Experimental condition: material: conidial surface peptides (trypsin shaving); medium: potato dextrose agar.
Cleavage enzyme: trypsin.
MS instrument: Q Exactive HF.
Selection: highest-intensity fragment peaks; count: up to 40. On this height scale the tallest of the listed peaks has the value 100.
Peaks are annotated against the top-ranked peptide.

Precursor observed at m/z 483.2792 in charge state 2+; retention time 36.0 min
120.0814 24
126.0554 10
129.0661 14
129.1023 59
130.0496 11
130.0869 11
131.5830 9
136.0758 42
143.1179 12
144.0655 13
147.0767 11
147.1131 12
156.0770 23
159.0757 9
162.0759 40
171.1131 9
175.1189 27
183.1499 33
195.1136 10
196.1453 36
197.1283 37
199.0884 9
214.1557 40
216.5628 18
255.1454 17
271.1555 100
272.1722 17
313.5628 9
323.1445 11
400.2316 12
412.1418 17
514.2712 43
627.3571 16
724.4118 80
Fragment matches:
* 175.1189 = y1
* 214.1557 = a2
* 255.1454 = y2-NH3
* 272.1722 = y2
* 400.2316 = y3
* 514.2712 = y4
* 627.3571 = y5
* 724.4118 = y6
First choice: QLPINQPR 99%
Modified residues: none
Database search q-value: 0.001
Order taken from the database: Q1-L2